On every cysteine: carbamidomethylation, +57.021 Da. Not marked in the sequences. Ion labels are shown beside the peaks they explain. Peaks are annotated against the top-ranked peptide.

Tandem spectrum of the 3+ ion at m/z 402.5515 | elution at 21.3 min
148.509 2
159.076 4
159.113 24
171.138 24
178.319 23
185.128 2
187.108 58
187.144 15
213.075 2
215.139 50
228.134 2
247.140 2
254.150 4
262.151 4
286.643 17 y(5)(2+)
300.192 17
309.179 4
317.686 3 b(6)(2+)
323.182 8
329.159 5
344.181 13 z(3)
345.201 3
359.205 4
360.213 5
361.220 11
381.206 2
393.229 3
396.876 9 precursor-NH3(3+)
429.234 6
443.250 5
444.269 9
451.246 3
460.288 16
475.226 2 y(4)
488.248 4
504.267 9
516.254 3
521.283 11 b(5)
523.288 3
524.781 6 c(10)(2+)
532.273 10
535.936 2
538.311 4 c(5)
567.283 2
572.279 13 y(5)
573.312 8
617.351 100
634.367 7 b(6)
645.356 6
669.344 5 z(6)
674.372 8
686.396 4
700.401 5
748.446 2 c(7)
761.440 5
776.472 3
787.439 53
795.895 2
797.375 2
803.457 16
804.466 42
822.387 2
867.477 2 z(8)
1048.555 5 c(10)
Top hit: NHAVVLPDANR
Estimated confidence: probable, 95%
Modifications: none | Calculated monoisotopic mass: 1204.6313 Da | Share of listed intensity explained: 14% | Bond coverage: 6 of 10 | Measured neutral mass: 1204.633 Da | Residues whose order the peaks leave open: N1-A3, A9-N10

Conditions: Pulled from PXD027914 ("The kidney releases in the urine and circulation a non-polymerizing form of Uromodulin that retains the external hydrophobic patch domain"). Experimental condition: organism: Homo sapiens; method: Orbitrap Fusion Lumos, trypsin digest, EThcD. Proteins were digested with trypsin. The fragments were produced by EThcD.